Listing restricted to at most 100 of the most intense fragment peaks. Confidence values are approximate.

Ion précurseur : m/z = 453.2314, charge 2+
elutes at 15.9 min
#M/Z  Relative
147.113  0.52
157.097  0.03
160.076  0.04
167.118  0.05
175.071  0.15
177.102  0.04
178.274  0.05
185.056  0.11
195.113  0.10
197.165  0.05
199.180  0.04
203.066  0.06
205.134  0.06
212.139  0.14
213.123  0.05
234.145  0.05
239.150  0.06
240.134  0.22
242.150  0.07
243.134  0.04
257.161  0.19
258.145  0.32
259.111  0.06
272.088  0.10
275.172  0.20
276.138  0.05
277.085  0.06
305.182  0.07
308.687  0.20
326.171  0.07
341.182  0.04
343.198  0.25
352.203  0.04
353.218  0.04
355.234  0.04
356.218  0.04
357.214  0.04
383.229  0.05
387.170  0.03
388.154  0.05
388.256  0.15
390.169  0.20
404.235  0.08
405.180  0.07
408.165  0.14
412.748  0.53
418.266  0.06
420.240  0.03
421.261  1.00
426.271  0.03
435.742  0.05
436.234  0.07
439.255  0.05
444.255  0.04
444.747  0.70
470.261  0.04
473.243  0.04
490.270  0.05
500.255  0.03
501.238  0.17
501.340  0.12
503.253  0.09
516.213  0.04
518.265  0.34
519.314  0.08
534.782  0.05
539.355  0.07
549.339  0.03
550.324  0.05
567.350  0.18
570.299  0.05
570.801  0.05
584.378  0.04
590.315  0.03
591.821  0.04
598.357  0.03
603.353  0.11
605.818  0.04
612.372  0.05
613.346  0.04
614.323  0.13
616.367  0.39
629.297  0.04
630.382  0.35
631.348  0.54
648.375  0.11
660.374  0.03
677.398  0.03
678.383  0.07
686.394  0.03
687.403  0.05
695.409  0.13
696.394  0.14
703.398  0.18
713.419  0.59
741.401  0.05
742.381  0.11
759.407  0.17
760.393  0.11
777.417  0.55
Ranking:
1. DSSPTLASK	very high
Modifications: none
Calculated monoisotopic mass: 904.4502 Da
Error: -2.1 ppm
Bonds covered: 7 of 8
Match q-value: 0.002
Protein's organism: Homo sapiens
Order not shown by the fragments: D1-S2
Interpreted peaks: 147.113 y1, 234.145 y2, 305.182 y3, 418.266 y4, 519.314 y5, 616.367 y6, 308.687 y6++, 703.398 y7, 352.203 y7++, 203.066 b2, 598.357 y6-H2O, 343.198 y7-H2O++, 185.056 b2-H2O, 272.088 b3-H2O, 175.071 a2
Probably co-isolated: KM[+15.9949]ELLQK [z=2] - 275.172 y2, 276.138 b2, 388.256 y3, 405.180 b3, 501.340 y4, 518.265 b4, 630.382 y5, 631.348 b5, 759.407 b6, 777.417 y6

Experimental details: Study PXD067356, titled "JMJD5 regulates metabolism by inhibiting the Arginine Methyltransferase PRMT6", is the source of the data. Organisms in this study: Homo sapiens and Mus musculus. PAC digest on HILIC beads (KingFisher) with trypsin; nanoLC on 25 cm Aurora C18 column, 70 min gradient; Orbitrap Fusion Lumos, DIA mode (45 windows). The sample: genotype: JMJD5 catalytically dead mutant. Digest: trypsin. Measured on Orbitrap Fusion Lumos (HCD).